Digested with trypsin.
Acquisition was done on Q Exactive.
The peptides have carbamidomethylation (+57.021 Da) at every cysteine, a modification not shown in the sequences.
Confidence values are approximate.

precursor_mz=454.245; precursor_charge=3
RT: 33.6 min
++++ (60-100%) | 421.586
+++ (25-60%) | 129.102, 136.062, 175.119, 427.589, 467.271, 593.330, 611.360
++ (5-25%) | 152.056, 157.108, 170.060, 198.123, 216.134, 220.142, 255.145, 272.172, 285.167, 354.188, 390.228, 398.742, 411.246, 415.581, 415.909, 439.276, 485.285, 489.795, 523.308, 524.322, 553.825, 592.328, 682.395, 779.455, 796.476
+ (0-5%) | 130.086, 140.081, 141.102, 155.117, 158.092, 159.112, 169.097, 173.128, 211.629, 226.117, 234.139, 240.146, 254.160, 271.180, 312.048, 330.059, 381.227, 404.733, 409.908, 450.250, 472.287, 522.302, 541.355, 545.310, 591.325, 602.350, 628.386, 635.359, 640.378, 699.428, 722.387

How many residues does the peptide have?
It contains 11 residues.

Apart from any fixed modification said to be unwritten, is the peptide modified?
Yes, namely phosphorylation on S3.

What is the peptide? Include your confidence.
RQS(ph)LPASIRPR
P(correct): 99%

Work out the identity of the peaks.
141.102	int(PA-CO)
157.108	y1-H2O+
158.092	y1-NH3+
169.097	int(PA)
175.119	y1+
234.139	b4-H3PO4++
254.160	y2-H2O+
255.145	y2-NH3+
271.180	y4++
272.172	y2+
285.167	b2+
354.188	b3-H3PO4+
390.228	y7-NH3++
398.742	y7++
411.246	y3-NH3+
421.586	parent-H3PO4+++
467.271	b4-H3PO4+
489.795	y9-H3PO4++
524.322	y4-NH3+
541.355	y4+
553.825	y10-H3PO4++
611.360	y5-NH3+
628.386	y5+
635.359	b6-H3PO4+
682.395	y6-NH3+
699.428	y6+
722.387	b7-H3PO4+
779.455	y7-NH3+
796.476	y7+

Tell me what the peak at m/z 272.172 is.
The peak at m/z 272.172 belongs to y2+, i.e. the last 2 residues (PR), charge 1+.

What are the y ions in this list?
y1, y2, y4, y5, y6 and y7.

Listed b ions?
b2.

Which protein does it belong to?
MAP7 domain-containing protein 1 (Map7d1, A2AJI0), residues 442 to 452.